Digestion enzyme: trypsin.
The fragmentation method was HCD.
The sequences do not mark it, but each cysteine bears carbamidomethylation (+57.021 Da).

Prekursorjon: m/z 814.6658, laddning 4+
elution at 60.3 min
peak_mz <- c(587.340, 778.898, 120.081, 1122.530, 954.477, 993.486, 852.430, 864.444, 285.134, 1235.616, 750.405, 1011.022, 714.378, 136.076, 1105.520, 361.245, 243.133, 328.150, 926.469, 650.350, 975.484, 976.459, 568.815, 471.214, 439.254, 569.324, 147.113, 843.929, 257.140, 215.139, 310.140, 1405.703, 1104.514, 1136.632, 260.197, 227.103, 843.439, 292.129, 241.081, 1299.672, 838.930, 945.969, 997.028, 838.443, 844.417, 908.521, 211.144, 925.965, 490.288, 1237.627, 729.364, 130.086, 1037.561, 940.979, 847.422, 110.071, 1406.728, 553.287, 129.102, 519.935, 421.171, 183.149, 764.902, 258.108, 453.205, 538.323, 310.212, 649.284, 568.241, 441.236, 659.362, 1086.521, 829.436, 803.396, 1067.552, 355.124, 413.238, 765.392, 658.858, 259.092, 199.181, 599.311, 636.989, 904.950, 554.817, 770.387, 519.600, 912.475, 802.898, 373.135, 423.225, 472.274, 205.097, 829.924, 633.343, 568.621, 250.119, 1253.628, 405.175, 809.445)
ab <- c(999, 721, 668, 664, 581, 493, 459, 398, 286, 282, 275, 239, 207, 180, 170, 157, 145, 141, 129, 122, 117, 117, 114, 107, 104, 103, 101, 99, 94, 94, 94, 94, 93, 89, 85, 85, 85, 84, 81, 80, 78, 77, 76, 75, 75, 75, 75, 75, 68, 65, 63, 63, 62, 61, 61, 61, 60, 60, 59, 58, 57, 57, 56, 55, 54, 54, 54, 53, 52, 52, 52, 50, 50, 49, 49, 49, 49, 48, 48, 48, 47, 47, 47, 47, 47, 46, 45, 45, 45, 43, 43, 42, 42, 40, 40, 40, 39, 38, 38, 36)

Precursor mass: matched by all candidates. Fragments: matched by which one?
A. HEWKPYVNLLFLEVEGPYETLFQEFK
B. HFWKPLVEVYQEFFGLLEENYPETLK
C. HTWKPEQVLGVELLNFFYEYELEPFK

Best fit: B
How many b and y ions match? 5 for A, 31 for B and 4 for C.

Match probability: 99%
Fragment assignments:
y1 147.11
y2 260.20
y3 361.25
y4 490.29
y5 587.34
y6 750.41
y7 864.44
y8 993.49
y9 1122.53
y10 1235.62
y12 1405.70
b2 285.13
b3 471.21
b4 599.31
b6 809.45
b7 908.52
b8 1037.56
b9 1136.63
b9^2+ 568.82
b10 1299.67
b10^2+ 650.35
b11^2+ 714.38
b12^2+ 778.90
b12^3+ 519.60
b13^2+ 852.43
b13^3+ 568.62
b14^2+ 925.97
b15^2+ 954.48
b16^2+ 1011.02
b17^2+ 1067.55
b20^2+ 1253.63
y1-H2O 129.10
y1-NH3 130.09
y4-H2O 472.27
y5-H2O 569.32
y7-NH3 847.42
y8-H2O 975.48
y8-NH3 976.46
y9-H2O 1104.51
y9-NH3 1105.52
b3-H2O 453.21
b3-H2O^2+ 227.10
b12-NH3^2+ 770.39
b13-H2O^2+ 843.44
b13-NH3^2+ 843.93
b15-NH3^2+ 945.97
a2 257.14
PL-CO internal 183.15
FG internal 205.10
PL internal 211.14
TL internal 215.14
EE-H2O internal 241.08
LE internal 243.13
QE internal 258.11
EE internal 259.09
YQ internal 292.13
PET-H2O internal 310.14
PLV internal 310.21
PET internal 328.15
EEN-H2O internal 355.12
EEN internal 373.14
QEF internal 405.18
GLLE internal 413.24
YQE internal 421.17
PLVE internal 439.25
PETL internal 441.24
PLVEV internal 538.32
YQEF internal 568.24
H immonium 110.07
F immonium 120.08
Y immonium 136.08
b12^3+ isotope 519.94
b14^2+ isotope 926.47